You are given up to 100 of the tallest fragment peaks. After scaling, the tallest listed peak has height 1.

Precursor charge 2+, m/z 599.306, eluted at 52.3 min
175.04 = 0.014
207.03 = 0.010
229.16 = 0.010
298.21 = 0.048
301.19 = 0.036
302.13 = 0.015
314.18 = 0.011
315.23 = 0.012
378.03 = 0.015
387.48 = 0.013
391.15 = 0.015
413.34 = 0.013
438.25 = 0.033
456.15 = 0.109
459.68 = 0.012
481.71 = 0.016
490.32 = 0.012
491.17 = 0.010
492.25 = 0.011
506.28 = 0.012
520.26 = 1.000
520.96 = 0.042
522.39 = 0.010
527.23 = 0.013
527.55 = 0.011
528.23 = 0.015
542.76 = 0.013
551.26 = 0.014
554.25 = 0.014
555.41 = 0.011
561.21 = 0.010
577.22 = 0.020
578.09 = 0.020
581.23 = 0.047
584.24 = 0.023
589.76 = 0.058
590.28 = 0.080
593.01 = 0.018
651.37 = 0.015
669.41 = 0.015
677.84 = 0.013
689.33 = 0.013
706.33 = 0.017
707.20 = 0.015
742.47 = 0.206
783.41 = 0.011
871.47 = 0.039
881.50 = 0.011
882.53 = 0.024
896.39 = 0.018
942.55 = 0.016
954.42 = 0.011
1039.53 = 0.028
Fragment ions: 742.47 -> y6, 871.47 -> y7, 1039.53 -> y9, 520.26 -> y9²⁺, 456.15 -> b5, 438.25 -> b5-H2O, 882.53 -> a9, 590.28 -> precursor-H2O²⁺
Candidate: SAPAEPEEVLR 99%
Mods: none | Formula: C51H84N14O19 | Monoisotopic mass: 1196.6037 Da | Species: Prymnesium parvum | Observed mass: 1196.597 Da | Order not fixed by the main ion series: S1-A2, P3-A4, P6-R11

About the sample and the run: Biological source: Prymnesium parvum. Conditions of this sample: strain: 12B1; material: lyophilized cell pellet; extract: tryptic peptides (urea/SDS lysate). Digested with trypsin. How were the spectra acquired? On Orbitrap Fusion, using CID. Expect fragment mass errors of up to 0.5 m/z.